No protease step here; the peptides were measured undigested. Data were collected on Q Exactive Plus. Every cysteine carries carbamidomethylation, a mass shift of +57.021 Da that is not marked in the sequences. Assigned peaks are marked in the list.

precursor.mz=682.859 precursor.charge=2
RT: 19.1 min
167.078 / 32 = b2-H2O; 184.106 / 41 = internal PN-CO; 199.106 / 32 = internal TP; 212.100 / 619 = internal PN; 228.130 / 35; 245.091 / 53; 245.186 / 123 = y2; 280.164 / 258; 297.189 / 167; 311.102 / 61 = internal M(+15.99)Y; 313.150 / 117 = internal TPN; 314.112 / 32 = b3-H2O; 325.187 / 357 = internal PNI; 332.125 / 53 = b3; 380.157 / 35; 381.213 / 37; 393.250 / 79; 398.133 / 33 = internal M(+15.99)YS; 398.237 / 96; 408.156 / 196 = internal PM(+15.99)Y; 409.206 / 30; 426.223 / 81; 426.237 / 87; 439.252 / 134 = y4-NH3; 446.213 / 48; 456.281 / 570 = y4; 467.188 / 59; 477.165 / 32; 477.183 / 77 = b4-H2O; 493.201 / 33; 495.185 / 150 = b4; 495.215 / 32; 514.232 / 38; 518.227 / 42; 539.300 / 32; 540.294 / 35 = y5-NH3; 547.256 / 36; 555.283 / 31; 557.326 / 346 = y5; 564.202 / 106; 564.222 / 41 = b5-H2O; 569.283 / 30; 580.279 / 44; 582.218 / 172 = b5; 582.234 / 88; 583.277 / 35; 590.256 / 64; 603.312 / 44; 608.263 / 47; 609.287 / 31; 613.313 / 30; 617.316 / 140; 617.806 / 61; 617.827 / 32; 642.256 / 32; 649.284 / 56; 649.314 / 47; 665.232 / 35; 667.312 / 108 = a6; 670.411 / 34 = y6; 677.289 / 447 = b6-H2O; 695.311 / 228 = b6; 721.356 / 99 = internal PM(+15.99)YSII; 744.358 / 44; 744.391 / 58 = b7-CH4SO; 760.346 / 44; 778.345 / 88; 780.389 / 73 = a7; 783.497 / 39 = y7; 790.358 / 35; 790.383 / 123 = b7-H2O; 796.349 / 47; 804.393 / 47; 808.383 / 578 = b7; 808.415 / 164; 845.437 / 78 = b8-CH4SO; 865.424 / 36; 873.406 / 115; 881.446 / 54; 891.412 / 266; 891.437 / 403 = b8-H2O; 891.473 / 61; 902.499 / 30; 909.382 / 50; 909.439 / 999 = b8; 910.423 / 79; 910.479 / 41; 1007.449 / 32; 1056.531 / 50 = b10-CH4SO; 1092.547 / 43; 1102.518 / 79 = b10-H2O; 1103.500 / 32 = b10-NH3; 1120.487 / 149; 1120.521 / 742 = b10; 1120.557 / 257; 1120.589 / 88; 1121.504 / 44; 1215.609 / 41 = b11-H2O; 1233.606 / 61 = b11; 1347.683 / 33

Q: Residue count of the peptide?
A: A total of 12 residues.

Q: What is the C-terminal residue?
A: That is leucine or isoleucine (L/I).

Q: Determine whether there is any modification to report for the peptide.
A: Yes. Modification(s): oxidation on M3.

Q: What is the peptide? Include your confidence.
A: SPM(+15.99)YSIITPNIL - very high, 98%